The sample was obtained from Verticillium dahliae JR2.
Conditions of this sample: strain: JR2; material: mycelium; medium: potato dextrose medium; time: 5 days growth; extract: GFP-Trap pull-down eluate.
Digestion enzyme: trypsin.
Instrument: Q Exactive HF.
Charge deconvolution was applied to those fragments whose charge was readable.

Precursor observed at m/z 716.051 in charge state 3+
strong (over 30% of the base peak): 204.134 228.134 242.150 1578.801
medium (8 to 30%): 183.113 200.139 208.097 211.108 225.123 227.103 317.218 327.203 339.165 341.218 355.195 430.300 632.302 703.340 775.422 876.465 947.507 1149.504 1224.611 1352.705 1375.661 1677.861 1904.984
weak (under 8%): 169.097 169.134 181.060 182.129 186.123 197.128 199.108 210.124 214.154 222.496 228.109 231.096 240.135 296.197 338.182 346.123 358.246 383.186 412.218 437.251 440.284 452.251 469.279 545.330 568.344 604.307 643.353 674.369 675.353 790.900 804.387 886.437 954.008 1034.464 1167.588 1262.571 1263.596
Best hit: LQVQVPEKGGYATTEDLIGK
Conf.: high
Modifications: none
Molecular formula: C95H156N24O32
Intensity explained: 79%
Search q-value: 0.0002
Residues whose order the peaks leave open: L1-Q2, P6-E7, G10-Y11, G19-K20
Fragment assignments:
m/z 242.150: b2+
m/z 228.134: internal-QV
m/z 1578.801: y15+
m/z 204.134: y2+
m/z 355.195: internal-PEK
m/z 225.123: b2-NH3+
m/z 1224.611: y12+
m/z 317.218: y3+
m/z 341.218: b3+
m/z 1352.705: y13+
m/z 876.465: y8+
m/z 200.139: internal-QV-CO
m/z 227.103: internal-PE
m/z 947.507: y9+
m/z 430.300: y4+
m/z 1677.861: y16+
m/z 327.203: internal-VQV
m/z 1904.984: y18+
m/z 632.302: internal-PEKGGY
m/z 775.422: y7+
m/z 186.123: y2-H2O+
m/z 545.330: y5+
m/z 674.369: y6+
m/z 199.108: internal-PE-CO
m/z 197.128: internal-VP
m/z 469.279: b4+
m/z 214.154: a2+
m/z 568.344: b5+
m/z 1167.588: y11+
m/z 412.218: internal-PEKG
m/z 452.251: b4-NH3+
m/z 169.134: internal-VP-CO
m/z 346.123: internal-TED
m/z 231.096: internal-TE